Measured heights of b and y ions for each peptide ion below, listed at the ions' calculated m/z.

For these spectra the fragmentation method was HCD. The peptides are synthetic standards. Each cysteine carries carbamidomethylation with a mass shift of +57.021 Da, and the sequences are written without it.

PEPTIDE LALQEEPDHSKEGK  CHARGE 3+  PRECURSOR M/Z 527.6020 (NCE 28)
{698.839, 100%} y12++
{734.357, 54%} y13++
{185.128, 36%} b2
{642.297, 35%} y11++
{578.267, 28%} y10++
{449.225, 13%} y8++
{897.442, 13%} y8
{204.134, 6%} y2
{298.213, 5%} b3
{513.746, 5%} y9++
{685.363, 5%} y6
{548.304, 4%} y5
{1155.528, 4%} y10
{343.185, 3%} y6++
{1026.485, 3%} y9
{333.177, 2%} y3
{426.271, 2%} b4
{560.767, 1%} b10++

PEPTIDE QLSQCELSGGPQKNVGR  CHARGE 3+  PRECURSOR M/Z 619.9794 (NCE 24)
{808.894, 100%} y15++
{701.349, 93%} y13++
{621.333, 38%} y12++
{765.378, 37%} y14++
{500.270, 26%} y10++
{556.812, 26%} y11++
{242.150, 13%} b2
{813.899, 11%} b15++
{456.754, 10%} y9++
{764.365, 9%} b14++
{865.436, 9%} y16++
{457.241, 7%} b4
{329.182, 6%} b3
{399.733, 4%} y7++
{175.119, 3%} y1
{287.177, 3%} y5++
{428.243, 3%} y8++
{445.252, 3%} y4
{999.533, 3%} y10
{331.209, 2%} y3

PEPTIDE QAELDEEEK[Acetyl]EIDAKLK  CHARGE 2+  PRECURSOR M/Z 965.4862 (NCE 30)
{329.146, 100%} b3
{459.329, 100%} y4
{574.356, 94%} y5
{200.103, 79%} b2
{260.197, 65%} y2
{1488.743, 61%} y12
{986.588, 58%} y8
{1244.673, 54%} y10
{816.483, 52%} y7
{1115.631, 47%} y9
{1373.716, 45%} y11
{1601.827, 34%} y13
{388.292, 33%} y3
{865.938, 32%} y14++
{147.113, 28%} y1
{801.417, 24%} y13++
{557.257, 21%} b5
{442.230, 19%} b4
{901.457, 17%} y15++
{1730.870, 8%} y14
{744.875, 7%} y12++
{815.342, 5%} b7

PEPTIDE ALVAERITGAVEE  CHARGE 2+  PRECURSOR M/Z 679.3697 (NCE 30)
{1081.636, 100%} b11
{982.568, 94%} b10
{185.128, 52%} b2
{1074.543, 44%} y10
{284.197, 43%} b3
{277.103, 34%} y2
{148.060, 29%} y1
{854.509, 27%} b8
{1173.611, 22%} y11
{1210.679, 22%} b12
{753.462, 15%} b7
{911.531, 15%} b9
{376.171, 14%} y3
{640.378, 14%} b6
{491.788, 12%} b10++
{1003.505, 11%} y9
{456.269, 5%} b9++
{874.463, 5%} y8
{355.234, 4%} b4
{504.230, 4%} y5
{541.322, 4%} b11++
{484.277, 2%} b5

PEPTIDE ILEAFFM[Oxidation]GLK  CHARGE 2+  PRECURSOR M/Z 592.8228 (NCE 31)
{958.470, 100%} y8
{227.175, 64%} b2
{829.428, 47%} y7
{758.391, 29%} y6
{1071.554, 25%} y9
{611.322, 23%} y5
{356.218, 12%} b3
{317.218, 11%} y3
{464.254, 10%} y4
{147.113, 5%} y1
{379.699, 5%} y6++
{427.255, 3%} b4
{536.281, 2%} y9++

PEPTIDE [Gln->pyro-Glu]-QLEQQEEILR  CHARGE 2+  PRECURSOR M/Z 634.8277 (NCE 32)
{659.372, 100%} y5
{787.431, 87%} y6
{288.203, 65%} y2
{530.330, 58%} y4
{175.119, 48%} y1
{401.287, 48%} y3
{225.123, 28%} b2
{354.166, 26%} b3
{915.489, 25%} y7
{482.225, 16%} b4
{610.283, 13%} b5
{739.326, 9%} b6
{458.248, 4%} y7++
{1044.532, 3%} y8
{394.219, 2%} y6++

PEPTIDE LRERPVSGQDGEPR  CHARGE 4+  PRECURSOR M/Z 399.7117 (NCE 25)
{272.172, 100%} y2
{512.288, 58%} b9++
{598.313, 50%} b11++
{448.259, 33%} b8++
{569.802, 28%} b10++
{458.236, 19%} y4
{573.263, 17%} y5
{175.119, 14%} y1
{376.232, 13%} b6++
{419.748, 11%} b7++
{136.589, 9%} y2++
{399.211, 8%} b11+++
{401.214, 7%} y3
{662.834, 4%} b12++
{287.135, 2%} y5++
{380.204, 2%} b10+++
{399.235, 2%} b3
{379.675, 1%} y7++

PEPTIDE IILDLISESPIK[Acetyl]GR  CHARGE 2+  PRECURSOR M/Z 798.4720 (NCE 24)
{915.489, 100%} y8
{568.370, 49%} b5
{1028.573, 45%} y9
{455.286, 44%} b4
{699.415, 42%} y6
{612.383, 31%} y5
{828.457, 24%} y7
{227.175, 23%} b2
{681.455, 21%} b6
{1256.684, 15%} y11
{1369.769, 14%} y12
{232.140, 12%} y2
{1141.658, 10%} y10
{685.388, 7%} y12++
{340.259, 6%} b3
{402.246, 6%} y3
{984.561, 5%} b9
{768.487, 4%} b7
{1364.804, 2%} b12
{175.119, 1%} y1
{741.930, 1%} y13++